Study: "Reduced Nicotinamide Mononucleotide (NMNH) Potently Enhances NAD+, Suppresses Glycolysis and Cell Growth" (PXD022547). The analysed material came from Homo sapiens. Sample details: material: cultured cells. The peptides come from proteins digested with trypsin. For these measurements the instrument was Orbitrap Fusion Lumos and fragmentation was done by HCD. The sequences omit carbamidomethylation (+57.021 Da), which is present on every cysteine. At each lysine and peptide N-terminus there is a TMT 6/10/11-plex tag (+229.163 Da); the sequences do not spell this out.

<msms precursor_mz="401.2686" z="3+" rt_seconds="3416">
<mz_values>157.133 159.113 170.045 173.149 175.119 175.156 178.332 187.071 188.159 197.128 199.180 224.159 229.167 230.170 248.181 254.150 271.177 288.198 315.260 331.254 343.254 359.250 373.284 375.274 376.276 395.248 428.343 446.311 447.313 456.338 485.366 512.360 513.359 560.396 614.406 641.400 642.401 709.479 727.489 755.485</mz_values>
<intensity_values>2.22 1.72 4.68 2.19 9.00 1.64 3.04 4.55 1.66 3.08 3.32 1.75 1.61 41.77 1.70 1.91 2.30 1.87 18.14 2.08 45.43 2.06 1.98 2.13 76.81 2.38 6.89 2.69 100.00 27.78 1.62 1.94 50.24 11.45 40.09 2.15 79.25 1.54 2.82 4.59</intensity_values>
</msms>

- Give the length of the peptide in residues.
  7 residues in total.

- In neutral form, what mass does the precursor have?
  1200.784 Da, calculated as (m/z − 1.00728) × 3.

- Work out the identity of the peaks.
  - y1, 376.276
- y2, 447.313
- y2^2, 224.159
- y3, 560.396
- b1, 343.254
- b2, 456.338
- b3, 513.359
- b4, 642.401
- b5, 755.485
- y1-NH3, 359.250
- a1, 315.260
- a2, 428.343
- a3, 485.366
- a4, 614.406
- a5, 727.489
- int(GE), 187.071
- intact tag, 230.170

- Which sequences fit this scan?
  LIGELAK - near certain